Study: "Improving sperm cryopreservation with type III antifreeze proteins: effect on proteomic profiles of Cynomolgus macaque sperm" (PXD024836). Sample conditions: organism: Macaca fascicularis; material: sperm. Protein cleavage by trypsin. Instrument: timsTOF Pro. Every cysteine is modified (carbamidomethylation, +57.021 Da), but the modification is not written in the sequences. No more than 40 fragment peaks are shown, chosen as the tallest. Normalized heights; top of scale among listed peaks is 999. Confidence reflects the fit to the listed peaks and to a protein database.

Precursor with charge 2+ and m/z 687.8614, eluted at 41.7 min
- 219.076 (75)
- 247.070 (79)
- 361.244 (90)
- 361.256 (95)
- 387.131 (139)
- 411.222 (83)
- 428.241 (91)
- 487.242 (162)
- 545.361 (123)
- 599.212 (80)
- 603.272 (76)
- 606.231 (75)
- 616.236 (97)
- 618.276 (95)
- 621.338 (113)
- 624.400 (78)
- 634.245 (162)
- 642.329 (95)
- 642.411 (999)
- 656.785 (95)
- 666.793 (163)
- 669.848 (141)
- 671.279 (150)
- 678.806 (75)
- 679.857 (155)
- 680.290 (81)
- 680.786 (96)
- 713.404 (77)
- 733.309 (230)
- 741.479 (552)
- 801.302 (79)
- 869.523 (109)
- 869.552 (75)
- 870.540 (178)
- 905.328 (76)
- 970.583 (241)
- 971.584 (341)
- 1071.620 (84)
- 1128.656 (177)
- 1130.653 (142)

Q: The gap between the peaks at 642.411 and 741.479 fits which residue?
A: Here the gap is 99.068, a match for valine (V) with its residue mass of 99.068.

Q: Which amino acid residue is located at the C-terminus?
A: K = lysine.

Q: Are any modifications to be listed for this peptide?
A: The answer is no.

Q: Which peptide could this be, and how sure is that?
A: DMGTTQVPLATLK
Reliability: 0.99

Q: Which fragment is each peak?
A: y3 361.244, y5 545.361, y6 642.411, y7 741.479, y9 970.583, y10 1071.620, y11 1128.656, b2 247.070, b6 634.245, b7 733.309, y6-18 624.400, y12-18(2+) 621.338, b4-18 387.131, b6-18 616.236, a2 219.076

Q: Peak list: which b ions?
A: b2, b6 and b7.

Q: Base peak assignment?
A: Identity of m/z 642.411: y6 - the last 6 residues (PLATLK), charge 1+.

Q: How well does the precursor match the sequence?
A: Calc. m/z 687.8685, error -10.3 ppm.